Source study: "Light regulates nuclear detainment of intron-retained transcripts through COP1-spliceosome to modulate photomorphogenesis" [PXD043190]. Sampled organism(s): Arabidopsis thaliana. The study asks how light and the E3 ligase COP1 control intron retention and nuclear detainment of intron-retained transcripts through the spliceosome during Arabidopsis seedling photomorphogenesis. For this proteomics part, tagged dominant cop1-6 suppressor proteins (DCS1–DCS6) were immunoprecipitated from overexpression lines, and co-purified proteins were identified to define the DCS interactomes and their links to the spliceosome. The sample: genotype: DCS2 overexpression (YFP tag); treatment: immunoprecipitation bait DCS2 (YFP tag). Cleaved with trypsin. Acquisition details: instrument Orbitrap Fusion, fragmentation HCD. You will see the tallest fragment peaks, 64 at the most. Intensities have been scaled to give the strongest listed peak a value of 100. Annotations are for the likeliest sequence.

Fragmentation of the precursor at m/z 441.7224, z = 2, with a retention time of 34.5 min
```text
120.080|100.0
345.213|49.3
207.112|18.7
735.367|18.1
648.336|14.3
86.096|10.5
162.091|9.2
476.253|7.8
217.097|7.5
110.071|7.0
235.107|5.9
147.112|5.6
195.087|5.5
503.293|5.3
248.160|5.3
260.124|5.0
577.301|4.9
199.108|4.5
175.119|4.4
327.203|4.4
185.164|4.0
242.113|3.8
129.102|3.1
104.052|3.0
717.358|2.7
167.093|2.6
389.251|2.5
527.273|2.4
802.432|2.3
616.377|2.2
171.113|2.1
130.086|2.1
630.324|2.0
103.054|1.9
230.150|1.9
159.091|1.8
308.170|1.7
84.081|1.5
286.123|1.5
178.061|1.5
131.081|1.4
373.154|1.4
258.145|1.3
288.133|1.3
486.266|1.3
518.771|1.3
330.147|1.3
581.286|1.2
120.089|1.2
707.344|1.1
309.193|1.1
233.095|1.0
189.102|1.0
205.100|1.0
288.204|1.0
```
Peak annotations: y1 +K = 147.112, y2 +T = 248.160, y3 +P = 345.213, y4 +M = 476.253, y5 +T = 577.301, y6 +A = 648.336, y7 +S = 735.367, b2 +FS = 235.107, y1-18 = 129.102, y1-17 = 130.086, y2-18 = 230.150, y3-18 = 327.203, y6-18 = 630.324, y7-18 = 717.358, b2-18 = 217.097, b3-18 = 288.133, a2 = 207.112, internal PT-28 = 171.113, internal PT = 199.108, internal TM-28 = 205.100, internal TM = 233.095, internal SAT-18 = 242.113, internal SAT = 260.124, internal TMP = 330.147, K-17 immonium = 84.081, M immonium = 104.052, F immonium = 120.080
Ranking:
1. FSATMPTK - 99%
Modifications: none
Monoisotopic mass: 881.4317 Da
Precursor error: -1.6 ppm
Matched intensity: 78%
Specificity: one end was not made by the enzyme
Order not shown by the fragments: none